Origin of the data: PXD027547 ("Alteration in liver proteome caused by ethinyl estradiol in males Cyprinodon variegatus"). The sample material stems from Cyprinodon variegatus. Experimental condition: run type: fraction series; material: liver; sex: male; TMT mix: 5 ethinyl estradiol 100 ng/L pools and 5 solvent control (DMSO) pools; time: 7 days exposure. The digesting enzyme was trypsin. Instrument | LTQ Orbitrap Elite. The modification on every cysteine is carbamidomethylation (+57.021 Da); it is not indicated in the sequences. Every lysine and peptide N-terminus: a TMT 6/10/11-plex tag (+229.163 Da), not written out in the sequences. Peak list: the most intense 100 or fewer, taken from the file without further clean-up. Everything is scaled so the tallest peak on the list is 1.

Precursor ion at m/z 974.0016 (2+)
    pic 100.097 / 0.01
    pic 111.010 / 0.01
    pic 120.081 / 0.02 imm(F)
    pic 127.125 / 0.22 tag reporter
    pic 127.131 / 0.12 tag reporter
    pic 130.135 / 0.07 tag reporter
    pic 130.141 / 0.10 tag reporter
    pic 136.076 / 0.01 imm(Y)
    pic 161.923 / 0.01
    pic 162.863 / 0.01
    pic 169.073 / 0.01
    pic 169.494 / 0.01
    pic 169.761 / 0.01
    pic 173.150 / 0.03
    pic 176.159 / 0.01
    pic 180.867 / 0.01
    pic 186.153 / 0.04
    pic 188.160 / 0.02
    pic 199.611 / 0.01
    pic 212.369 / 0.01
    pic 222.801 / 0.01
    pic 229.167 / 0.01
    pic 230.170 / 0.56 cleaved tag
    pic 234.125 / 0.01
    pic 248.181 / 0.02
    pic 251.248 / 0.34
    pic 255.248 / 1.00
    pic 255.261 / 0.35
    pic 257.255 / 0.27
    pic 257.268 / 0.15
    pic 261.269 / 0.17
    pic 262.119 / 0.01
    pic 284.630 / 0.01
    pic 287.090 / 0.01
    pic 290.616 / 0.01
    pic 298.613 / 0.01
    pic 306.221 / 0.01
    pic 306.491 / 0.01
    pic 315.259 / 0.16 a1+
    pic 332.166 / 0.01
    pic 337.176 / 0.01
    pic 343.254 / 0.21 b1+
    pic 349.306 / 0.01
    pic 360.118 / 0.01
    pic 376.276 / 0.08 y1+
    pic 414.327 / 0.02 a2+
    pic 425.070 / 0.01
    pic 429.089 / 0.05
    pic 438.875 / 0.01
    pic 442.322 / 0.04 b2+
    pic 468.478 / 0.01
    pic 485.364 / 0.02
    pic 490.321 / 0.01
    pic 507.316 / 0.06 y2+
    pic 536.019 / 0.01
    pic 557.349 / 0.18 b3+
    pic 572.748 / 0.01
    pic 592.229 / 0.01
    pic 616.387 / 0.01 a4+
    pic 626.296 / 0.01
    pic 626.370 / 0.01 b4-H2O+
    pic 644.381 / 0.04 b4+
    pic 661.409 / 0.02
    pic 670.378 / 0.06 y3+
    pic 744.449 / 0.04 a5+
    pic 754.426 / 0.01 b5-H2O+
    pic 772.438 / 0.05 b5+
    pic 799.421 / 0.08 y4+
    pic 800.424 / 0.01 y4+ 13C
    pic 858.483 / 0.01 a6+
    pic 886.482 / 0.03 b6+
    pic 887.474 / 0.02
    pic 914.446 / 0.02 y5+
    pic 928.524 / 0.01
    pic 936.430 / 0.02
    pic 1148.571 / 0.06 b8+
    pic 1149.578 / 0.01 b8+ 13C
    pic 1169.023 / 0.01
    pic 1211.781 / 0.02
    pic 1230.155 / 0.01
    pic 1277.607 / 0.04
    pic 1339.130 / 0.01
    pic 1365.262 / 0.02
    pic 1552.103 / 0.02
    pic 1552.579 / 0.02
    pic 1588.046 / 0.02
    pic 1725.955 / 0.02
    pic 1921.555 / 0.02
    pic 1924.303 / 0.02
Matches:
  LVDSQNFDEYMK, probability 0.99
Calculated mass: 1945.9861 Da; Mass error: +1.3 ppm; From protein: Cellular retinoic acid-binding protein 1 (A0A3Q2DP56); Taxon: Cyprinodon variegatus; Neutral mass: 1945.989 Da